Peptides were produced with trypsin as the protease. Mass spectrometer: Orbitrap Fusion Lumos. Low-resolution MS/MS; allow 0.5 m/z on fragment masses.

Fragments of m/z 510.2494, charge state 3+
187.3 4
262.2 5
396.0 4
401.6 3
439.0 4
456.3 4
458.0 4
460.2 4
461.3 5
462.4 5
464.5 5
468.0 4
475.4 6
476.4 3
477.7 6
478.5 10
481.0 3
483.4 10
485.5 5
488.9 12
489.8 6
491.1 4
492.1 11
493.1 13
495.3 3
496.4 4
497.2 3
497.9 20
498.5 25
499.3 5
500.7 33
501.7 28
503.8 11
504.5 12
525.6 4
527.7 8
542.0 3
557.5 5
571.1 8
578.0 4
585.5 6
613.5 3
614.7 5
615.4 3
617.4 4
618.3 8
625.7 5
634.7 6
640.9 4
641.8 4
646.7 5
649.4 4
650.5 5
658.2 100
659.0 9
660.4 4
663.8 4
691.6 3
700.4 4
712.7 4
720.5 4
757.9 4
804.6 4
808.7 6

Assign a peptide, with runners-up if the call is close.
DVSSSGPSHGGVTVSR
Confidence: 99%

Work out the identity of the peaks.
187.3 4 unassigned
262.2 5 y2
396.0 4 unassigned
401.6 3 unassigned
439.0 4 unassigned
456.3 4 unassigned
458.0 4 unassigned
460.2 4 unassigned
461.3 5 unassigned
462.4 5 unassigned
464.5 5 unassigned
468.0 4 unassigned
475.4 6 unassigned
476.4 3 unassigned
477.7 6 unassigned
478.5 10 unassigned
481.0 3 unassigned
483.4 10 unassigned
485.5 5 unassigned
488.9 12 unassigned
489.8 6 unassigned
491.1 4 unassigned
492.1 11 unassigned
493.1 13 unassigned
495.3 3 unassigned
496.4 4 unassigned
497.2 3 unassigned
497.9 20 unassigned
498.5 25 y10++
499.3 5 unassigned
500.7 33 unassigned
501.7 28 unassigned
503.8 11 unassigned
504.5 12 prec-H2O+++
525.6 4 unassigned
527.7 8 unassigned
542.0 3 unassigned
557.5 5 unassigned
571.1 8 unassigned
578.0 4 unassigned
585.5 6 unassigned
613.5 3 unassigned
614.7 5 unassigned
615.4 3 unassigned
617.4 4 unassigned
618.3 8 y6
625.7 5 unassigned
634.7 6 unassigned
640.9 4 unassigned
641.8 4 unassigned
646.7 5 unassigned
649.4 4 unassigned
650.5 5 unassigned
658.2 100 y14++
659.0 9 unassigned
660.4 4 unassigned
663.8 4 unassigned
691.6 3 unassigned
700.4 4 unassigned
712.7 4 unassigned
720.5 4 unassigned
757.9 4 unassigned
804.6 4 unassigned
808.7 6 unassigned

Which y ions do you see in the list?
y2, y6, y10 and y14.

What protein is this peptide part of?
Bacterial surface antigen (D15) domain-containing protein (SELMODRAFT_89668, D8RAH9), residues 453 to 468; it is shared, with other genes numbering 1.

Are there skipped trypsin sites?
None were missed.